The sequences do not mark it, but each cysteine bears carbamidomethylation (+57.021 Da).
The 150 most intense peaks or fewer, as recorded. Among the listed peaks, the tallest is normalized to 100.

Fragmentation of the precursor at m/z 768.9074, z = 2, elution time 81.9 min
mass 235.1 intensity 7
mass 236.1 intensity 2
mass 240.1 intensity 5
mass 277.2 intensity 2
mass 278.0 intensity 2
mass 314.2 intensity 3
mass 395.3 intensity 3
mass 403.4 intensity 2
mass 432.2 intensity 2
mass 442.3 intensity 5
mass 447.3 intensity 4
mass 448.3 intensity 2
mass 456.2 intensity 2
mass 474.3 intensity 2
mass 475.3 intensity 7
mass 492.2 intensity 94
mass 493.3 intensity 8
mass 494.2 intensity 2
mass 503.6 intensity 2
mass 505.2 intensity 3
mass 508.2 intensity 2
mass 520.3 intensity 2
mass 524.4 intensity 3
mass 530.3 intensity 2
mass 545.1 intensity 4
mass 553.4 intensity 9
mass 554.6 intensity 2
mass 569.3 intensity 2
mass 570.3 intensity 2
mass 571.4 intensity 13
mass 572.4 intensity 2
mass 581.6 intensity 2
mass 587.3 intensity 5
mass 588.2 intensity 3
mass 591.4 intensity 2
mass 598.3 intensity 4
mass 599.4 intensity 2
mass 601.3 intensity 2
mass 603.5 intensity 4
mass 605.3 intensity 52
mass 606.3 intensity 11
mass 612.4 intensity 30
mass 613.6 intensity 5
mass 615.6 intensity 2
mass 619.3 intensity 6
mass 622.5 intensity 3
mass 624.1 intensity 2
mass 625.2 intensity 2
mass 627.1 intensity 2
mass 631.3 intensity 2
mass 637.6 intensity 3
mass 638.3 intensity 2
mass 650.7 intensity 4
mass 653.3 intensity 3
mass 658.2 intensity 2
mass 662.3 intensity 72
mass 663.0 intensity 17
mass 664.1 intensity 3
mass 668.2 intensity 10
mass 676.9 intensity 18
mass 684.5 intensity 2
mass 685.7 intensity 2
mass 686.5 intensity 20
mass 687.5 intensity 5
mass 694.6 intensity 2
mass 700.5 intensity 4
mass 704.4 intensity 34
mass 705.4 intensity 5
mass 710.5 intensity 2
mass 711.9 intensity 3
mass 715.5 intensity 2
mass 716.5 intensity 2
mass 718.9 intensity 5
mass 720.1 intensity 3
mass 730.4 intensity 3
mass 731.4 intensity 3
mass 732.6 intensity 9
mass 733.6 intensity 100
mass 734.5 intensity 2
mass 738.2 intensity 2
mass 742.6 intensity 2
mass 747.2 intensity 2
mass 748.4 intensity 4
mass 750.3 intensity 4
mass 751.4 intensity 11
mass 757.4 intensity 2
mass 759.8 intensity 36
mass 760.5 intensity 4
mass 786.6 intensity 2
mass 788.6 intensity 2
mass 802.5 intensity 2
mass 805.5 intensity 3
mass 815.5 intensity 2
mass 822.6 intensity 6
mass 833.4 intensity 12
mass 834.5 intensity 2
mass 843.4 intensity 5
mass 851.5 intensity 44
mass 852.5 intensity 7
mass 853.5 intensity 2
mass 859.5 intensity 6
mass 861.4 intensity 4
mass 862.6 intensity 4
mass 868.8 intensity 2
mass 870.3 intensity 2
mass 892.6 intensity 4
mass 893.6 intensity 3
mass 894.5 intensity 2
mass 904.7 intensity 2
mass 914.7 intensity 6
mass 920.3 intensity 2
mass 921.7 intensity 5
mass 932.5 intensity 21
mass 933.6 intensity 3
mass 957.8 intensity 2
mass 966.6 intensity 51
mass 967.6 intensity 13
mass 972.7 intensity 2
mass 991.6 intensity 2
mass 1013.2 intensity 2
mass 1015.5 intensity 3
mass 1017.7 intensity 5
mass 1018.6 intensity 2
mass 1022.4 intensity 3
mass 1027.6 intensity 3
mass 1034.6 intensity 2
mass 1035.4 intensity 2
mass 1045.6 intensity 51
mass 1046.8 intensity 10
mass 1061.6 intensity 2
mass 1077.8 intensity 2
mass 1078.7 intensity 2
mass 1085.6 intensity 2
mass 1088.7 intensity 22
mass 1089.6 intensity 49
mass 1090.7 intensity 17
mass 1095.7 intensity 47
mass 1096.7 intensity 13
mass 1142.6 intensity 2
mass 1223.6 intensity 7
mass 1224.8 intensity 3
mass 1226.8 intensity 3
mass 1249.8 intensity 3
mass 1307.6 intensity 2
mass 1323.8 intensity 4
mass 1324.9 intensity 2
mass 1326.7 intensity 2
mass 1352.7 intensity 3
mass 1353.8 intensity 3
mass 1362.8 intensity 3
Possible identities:
1. ALEKEDFVLPGYR 99%
Calculated monoisotopic mass: 1535.7984 Da
Intensity explained: 60%
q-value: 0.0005
Species: Bacillus subtilis
Neutral mass: 1535.800 Da
Specificity: one end was not made by the enzyme
Residues whose order the peaks leave open: G11-Y12
Fragment annotation:
b3 314.2
y3 395.3
b4 442.3
y4-H2O 474.3
y4 492.2
y4 iso1 493.3
b5-H2O 553.4
b5-H2O iso1 554.6
b5 571.4
b5 iso1 572.4
y5 605.3
y5 iso1 606.3
y10++ 612.4
y11++ 676.9
b6 686.5
y6 704.4
y6 iso1 705.4
y12++ 733.6
precursor-H2O++ 759.8
a7 805.5
b7 833.4
y7 851.5
y7 iso1 852.5
b8 932.5
b8 iso1 933.6
y8 966.6
y8 iso1 967.6
b9-H2O 1027.6
b9 1045.6
b9 iso1 1046.8
y9 1095.7
y9 iso1 1096.7
y10 1223.6
y10 iso1 1224.8
y11 1352.7
y11 iso1 1353.8
b12 1362.8

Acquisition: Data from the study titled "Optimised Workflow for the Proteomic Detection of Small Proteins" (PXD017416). This sample is of Bacillus subtilis subsp. subtilis str. 168 origin. Experimental condition: strain: 168 trp+; material: cells; extract: trypsin digest; method: LTQ Orbitrap Elite, CID. The proteins were cleaved with trypsin. The experiment used CID for fragmentation. Fragments were measured at unit resolution, so match them within 0.5 m/z.